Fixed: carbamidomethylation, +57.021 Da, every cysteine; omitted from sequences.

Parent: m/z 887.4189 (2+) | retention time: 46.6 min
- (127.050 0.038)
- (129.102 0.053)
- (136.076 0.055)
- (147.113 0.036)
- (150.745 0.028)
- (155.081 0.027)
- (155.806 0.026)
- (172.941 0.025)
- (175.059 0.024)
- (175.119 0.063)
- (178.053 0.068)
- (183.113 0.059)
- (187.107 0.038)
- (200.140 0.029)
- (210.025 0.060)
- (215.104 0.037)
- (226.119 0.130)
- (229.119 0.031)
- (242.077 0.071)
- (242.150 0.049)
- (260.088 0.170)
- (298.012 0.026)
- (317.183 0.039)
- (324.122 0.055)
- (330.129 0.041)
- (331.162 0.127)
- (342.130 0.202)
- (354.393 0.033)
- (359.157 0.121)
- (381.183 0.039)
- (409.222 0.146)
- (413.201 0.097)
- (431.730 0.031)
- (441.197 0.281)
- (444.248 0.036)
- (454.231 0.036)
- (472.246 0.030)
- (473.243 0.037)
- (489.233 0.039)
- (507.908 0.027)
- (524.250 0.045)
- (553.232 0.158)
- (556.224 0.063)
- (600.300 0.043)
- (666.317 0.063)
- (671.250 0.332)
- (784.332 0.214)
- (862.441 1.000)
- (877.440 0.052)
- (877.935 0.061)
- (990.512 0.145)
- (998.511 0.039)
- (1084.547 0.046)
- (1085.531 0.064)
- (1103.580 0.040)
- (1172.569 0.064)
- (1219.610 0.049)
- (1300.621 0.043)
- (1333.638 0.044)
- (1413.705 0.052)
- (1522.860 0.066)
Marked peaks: 175.119: y1 +R; 409.222: y3 +SF; 524.250: y4 +D; 862.441: y7 +PQL; 431.730: y7(2+); 990.512: y8 +Q; 1103.580: y9 +L; 1333.638: y11 +DD; 342.130: b3 +(-17.03)-QTE; 441.197: b4 +V; 556.224: b5 +D; 671.250: b6 +D; 784.332: b7 +L; 324.122: b3-18; 413.201: a4; 187.107: VD-28 internal; 215.104: VD internal; 226.119: QP internal; 229.119: EV internal; 242.150: LQ internal; 330.129: VDD internal; 454.231: DLQP internal
Top hit: (-17.03)-QTEVDDLQPQLDSFR
Probability: 99%
Modifications: cyclisation to pyroglutamate on the N-terminus | Formula: C76H116N20O29 | Intensity explained: 59% | Cleavages seen: 9 of 14 | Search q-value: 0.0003 | Species: Dictyostelium discoideum | Stretches of unproven order: Q1-E3, P9-L11, S13-F14

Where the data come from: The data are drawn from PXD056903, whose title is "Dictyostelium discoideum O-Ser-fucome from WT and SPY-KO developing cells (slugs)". This sample is of Dictyostelium discoideum origin. Cleaved with trypsin. Measured on Q Exactive Plus (HCD).